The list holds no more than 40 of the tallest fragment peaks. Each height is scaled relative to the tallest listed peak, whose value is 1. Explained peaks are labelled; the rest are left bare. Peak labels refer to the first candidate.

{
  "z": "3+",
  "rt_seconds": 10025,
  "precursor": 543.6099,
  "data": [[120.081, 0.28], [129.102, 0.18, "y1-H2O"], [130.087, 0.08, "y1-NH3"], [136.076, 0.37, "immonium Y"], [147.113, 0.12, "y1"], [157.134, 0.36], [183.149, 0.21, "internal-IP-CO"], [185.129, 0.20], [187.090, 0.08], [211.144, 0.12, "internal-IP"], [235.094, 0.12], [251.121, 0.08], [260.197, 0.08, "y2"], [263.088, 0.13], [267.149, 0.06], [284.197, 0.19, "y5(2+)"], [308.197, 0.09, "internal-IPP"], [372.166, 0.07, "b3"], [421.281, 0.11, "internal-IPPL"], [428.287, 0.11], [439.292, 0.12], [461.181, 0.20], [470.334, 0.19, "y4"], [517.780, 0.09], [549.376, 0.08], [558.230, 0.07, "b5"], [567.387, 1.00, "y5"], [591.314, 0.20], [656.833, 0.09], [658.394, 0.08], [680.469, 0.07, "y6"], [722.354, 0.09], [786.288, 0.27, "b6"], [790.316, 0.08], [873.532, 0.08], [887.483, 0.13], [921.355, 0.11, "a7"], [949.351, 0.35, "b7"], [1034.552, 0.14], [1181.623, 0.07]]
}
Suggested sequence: AYHADC[Nethylmaleimide]YIPPLLK
P(correct): 0.99
Could also be: n/a
Modifications: N-ethylmaleimide on C6
Chemical formula: C77H113N17O20S
Calculated mass: 1627.8069 Da
Error: +0.6 ppm
Share of listed intensity explained: 56%
Backbone bonds with an ion: 8 of 12
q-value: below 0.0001

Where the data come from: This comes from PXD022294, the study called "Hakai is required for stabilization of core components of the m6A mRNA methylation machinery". Material from Drosophila melanogaster was analysed. Recorded for this sample: strain: S2R+; material: cells; genotype: control knockdown (lacZ dsRNA). Peptides were generated by digestion with trypsin. Precursors were fragmented using HCD; instrument: Q Exactive Plus.